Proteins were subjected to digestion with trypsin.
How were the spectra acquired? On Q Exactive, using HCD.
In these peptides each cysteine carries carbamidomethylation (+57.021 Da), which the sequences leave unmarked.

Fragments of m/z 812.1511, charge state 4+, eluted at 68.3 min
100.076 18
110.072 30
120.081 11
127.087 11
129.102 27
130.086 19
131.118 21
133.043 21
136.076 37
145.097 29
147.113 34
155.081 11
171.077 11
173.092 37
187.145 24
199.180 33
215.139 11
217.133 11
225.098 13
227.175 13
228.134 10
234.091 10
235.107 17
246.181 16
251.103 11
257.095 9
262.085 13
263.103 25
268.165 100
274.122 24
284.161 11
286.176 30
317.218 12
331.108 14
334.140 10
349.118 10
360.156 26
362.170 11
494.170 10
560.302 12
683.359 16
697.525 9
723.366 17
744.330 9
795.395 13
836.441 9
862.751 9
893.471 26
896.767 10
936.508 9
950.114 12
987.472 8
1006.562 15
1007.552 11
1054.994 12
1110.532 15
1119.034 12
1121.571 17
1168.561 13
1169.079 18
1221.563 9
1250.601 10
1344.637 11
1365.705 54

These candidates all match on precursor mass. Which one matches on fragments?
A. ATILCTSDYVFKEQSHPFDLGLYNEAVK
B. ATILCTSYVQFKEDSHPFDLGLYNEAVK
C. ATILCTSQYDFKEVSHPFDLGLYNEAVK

Answer: B

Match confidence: 99%
Peak assignments: 110.072 imm H | 120.081 imm F | 129.102 y1-18 | 130.086 y1-17 | 133.043 imm C(cam) | 136.076 imm Y | 145.097 a2 | 147.113 y1 | 155.081 b2-18 | 173.092 b2 | 187.145 int(TI-28) | 199.180 int(IL-28) | 215.139 int(TI) | 225.098 int(SH) | 227.175 int(IL) | 228.134 int(VQ) | 234.091 int(CT-28) | 235.107 int(FD-28) | 246.181 y2 | 251.103 int(SY) | 262.085 int(CT) | 263.103 int(FD) | 268.165 b3-18 | 274.122 int(LC) | 286.176 b3 | 317.218 y3 | 331.108 int(CTS-18) | 349.118 int(CTS) | 360.156 int(PFD) | 560.302 y5 | 683.359 y12^2 | 723.366 y6 | 795.395 y14^2 | 836.441 y7 | 862.751 y22^3 | 893.471 y8 | 987.472 y25^3 | 1006.562 y9 | 1110.532 y19-17^2 | 1119.034 y19^2 | 1121.571 y10 | 1168.561 y20^2 | 1365.705 y12